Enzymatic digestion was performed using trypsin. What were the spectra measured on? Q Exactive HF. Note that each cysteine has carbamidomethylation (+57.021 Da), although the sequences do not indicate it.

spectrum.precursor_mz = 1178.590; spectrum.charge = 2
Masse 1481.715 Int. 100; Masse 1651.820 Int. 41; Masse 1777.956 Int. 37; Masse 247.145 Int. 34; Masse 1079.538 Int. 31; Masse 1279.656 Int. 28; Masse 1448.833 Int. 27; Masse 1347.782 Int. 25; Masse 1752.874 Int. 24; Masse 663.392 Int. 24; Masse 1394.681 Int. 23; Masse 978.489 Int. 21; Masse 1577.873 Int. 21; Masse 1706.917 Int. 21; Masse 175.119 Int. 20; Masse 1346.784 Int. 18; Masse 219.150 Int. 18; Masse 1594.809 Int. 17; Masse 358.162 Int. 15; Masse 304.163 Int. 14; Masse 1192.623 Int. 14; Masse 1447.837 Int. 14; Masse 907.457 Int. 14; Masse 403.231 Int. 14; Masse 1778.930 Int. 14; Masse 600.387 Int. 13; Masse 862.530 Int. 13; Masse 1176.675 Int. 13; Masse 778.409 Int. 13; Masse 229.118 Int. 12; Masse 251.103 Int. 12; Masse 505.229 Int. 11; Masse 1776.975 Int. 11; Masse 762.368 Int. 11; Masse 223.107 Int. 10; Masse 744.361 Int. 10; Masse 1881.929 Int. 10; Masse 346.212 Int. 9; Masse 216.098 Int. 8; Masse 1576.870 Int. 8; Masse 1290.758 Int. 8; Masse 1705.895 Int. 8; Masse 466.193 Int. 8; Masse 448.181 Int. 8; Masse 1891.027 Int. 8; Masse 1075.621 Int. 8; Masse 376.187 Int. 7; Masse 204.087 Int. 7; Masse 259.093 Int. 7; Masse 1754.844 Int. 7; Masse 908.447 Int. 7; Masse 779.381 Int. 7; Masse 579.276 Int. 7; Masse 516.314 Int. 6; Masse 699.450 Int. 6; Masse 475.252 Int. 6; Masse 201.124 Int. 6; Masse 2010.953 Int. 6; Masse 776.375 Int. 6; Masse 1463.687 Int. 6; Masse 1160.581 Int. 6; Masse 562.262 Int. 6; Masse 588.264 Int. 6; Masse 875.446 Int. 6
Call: VFVEETGISDSLTAEDFLVER [good]
PTMs: none; Explained intensity: 58%; Backbone bonds with an ion: 18 of 20; Residues whose order the peaks leave open: V1-F2, D16-F17
Fragment assignments:
  175.119 y1
  201.124 int. IS
  219.150 a2
  229.118 int. VE
  247.145 b2
  259.093 int. EE
  304.163 y2
  346.212 b3
  358.162 int. VEE
  376.187 int. FVE
  403.231 y3
  475.252 b4
  505.229 int. FVEE
  516.314 y4
  744.361 b7-H2O
  762.368 b7
  778.409 y6
  875.446 b8
  907.457 y7
  978.489 y8
  1079.538 y9
  1192.623 y10
  1279.656 y11
  1394.681 y12
  1481.715 y13
  1594.809 y14
  1651.820 y15
  1752.874 y16
  1881.929 y17
  2010.953 y18